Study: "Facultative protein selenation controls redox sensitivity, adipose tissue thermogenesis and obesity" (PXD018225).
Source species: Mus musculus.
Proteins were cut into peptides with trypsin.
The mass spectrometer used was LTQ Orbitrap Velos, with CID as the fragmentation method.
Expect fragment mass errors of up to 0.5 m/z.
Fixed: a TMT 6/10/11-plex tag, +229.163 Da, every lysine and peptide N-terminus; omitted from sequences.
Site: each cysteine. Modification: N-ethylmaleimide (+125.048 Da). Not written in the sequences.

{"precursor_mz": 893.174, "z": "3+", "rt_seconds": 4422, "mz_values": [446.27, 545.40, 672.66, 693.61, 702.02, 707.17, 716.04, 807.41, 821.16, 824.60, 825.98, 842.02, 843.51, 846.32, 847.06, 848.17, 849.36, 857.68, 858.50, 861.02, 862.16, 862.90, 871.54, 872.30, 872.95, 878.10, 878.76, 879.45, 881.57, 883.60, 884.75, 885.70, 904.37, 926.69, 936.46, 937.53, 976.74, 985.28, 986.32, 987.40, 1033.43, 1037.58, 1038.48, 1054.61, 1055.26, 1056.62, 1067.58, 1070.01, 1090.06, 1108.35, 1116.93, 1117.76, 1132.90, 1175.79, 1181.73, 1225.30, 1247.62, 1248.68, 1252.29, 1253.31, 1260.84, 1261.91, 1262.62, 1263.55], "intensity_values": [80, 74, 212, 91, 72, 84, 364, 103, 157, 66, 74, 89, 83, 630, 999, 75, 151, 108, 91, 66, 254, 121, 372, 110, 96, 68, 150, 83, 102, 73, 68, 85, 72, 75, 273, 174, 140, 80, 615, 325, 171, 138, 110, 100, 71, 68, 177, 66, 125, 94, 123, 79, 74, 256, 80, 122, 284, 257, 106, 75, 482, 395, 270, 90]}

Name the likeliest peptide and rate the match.
SEVYYDKSPLTPILLGNPGR
Probability: 99%

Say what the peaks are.
b2 at 446.27, b3 at 545.40, b8²⁺ at 716.04, b10²⁺ at 821.16, y14²⁺ at 846.32, b11²⁺ or b5 at 871.54, y9 at 936.46, y9 13C at 937.53, b13²⁺ or y16-H2O²⁺ at 976.74, b6 at 986.32, b6 13C at 987.40, b14²⁺ at 1033.43, y10 at 1037.58, y10 13C at 1038.48, b15²⁺ at 1090.06, y18²⁺ at 1116.93, y12 at 1247.62, y12 13C at 1248.68, b19²⁺ at 1252.29

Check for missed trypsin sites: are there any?
The enzyme failed to cut after K7, giving a count of 1.

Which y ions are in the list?
y9, y10, y12, y14 and y18.